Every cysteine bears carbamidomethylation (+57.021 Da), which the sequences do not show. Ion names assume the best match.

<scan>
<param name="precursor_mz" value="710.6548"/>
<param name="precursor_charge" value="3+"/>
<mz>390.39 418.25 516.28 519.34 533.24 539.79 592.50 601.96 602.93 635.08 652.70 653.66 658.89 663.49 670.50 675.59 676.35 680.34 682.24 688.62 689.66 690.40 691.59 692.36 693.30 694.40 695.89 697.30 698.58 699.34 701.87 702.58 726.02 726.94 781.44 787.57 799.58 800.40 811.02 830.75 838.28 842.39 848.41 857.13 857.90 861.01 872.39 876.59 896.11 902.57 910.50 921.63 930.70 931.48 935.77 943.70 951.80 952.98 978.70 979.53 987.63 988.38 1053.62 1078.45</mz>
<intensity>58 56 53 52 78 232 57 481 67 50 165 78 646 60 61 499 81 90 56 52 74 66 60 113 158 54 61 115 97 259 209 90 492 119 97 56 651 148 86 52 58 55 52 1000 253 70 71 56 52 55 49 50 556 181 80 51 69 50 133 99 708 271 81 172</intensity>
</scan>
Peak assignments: 601.96 [y10(2+)]; 675.59 [y11(2+)]; 726.02 [y12(2+)]; 799.58 [y13(2+)]; 857.13 [y14(2+)]; 930.70 [y15(2+)]; 987.63 [y16(2+)]; 658.89 [y16(3+)]; 418.25 [b4]; 533.24 [b5]; 680.34 [b6]; 781.44 [b7]; 516.28 [b5-NH3]; 910.50 [b8-H2O]; 978.70 [b17(2+) or y16-H2O(2+)]
Hits:
1) GVNFDFTFPSNFGDHCLR	99%
PTMs: only the fixed ones | Share of listed intensity explained: 54% | Precursor neutral mass: 2128.943 Da | Order not shown by the fragments: G1-V2, P9-R18

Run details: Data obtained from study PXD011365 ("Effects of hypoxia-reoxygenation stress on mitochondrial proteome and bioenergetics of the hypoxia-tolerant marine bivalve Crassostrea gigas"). Taxon: Magallana gigas. Sample conditions: material: gill mitochondria; extract: phosphoprotein-enriched mitochondrial proteins. Protein cleavage by trypsin. MS2 resolution: low (0.5 m/z tolerance).